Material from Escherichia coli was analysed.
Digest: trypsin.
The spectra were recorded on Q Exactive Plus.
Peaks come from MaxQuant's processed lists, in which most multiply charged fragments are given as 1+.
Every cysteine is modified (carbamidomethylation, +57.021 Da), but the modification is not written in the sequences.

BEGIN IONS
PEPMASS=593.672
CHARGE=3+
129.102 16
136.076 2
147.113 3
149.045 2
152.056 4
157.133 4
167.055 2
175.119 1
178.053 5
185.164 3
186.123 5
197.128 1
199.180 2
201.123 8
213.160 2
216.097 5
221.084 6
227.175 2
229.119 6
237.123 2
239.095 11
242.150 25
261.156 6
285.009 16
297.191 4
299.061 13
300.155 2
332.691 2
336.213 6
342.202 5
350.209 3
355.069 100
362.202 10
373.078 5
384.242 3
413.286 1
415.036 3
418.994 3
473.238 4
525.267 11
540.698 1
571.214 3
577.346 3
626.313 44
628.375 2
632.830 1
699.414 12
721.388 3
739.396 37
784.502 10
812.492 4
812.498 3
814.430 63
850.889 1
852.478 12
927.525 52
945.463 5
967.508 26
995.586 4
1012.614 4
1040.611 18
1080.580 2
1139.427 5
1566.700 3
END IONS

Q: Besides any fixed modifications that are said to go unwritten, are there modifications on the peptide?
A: No modification to report.

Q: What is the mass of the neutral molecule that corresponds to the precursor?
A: 1777.994 Da. Working: subtract the proton mass 1.00728 from the m/z, then multiply by 3.

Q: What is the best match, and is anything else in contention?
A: GKKVSQALDILTYTNK (confident, 99%)

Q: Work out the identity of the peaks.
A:
147.113 → y1
261.156 → y2
362.202 → y3
525.267 → y4
626.313 → y5
739.396 → y6
852.478 → y7
967.508 → y8
186.123 → b2
413.286 → b4
628.375 → b6
699.414 → b7
350.209 → b7 2+
812.498 → b8
927.525 → b9
1040.611 → b10
577.346 → b11 2+
129.102 → y1-H2O
721.388 → y6-H2O
297.191 → b3-NH3
242.150 → b5-NH3 2+
784.502 → a8
1012.614 → a10
199.180 → internal IL-CO
201.123 → internal LD-CO
216.097 → internal SQ
227.175 → internal IL
229.119 → internal LD
300.155 → internal ALD
342.202 → internal LDI
136.076 → imm. Y

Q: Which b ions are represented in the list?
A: b2, b4, b6, b7, b8, b9, b10 and b11.

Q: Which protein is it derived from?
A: Large ribosomal subunit protein uL22 (rplV, P61177), residues 26 to 41.

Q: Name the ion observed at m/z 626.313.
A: m/z 626.313 represents y5, namely the last 5 residues (TYTNK), charge 1+.

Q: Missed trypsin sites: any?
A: 2, namely after K2 and K3.